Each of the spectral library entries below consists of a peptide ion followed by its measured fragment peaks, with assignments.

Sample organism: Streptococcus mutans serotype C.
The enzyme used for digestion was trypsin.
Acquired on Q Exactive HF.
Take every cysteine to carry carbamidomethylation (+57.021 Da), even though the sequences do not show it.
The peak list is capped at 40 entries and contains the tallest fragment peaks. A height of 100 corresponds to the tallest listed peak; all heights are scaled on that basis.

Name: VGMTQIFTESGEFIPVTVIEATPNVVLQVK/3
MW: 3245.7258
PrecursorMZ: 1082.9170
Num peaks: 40
243.134 8 int. IE
246.181 8 y2
280.165 100 int. PVT-H2O
298.176 36 int. PVT
311.171 15 int. PNV
374.239 10 y3
379.234 22
397.245 21 int. PVTV
410.239 13 int. PNVV
487.323 26 y4
510.329 11 int. PVTVI
517.242 7 b5
523.323 7 int. PNVVL
586.392 14 y5
613.300 8 b6-NH3
630.328 17 b6
639.373 12 int. PVTVIE
651.381 10 int. PNVVLQ
750.451 8
764.349 7
777.396 15 b7
896.556 95 y8
911.411 8
989.474 7 b9-H2O
997.604 54 y9
1007.484 11 b9
1068.641 49 y10
1179.681 11 y11-H2O
1197.684 53 y11
1262.567 8 b12-H2O
1280.581 33 b12
1292.774 7
1310.768 51 y12
1409.633 7 b13-H2O
1427.652 35 b13
1510.887 14 y14
1522.728 13 b14-H2O
1540.736 46 b14
1688.994 9 y16-H2O
1706.997 19 y16
Reliability: 99%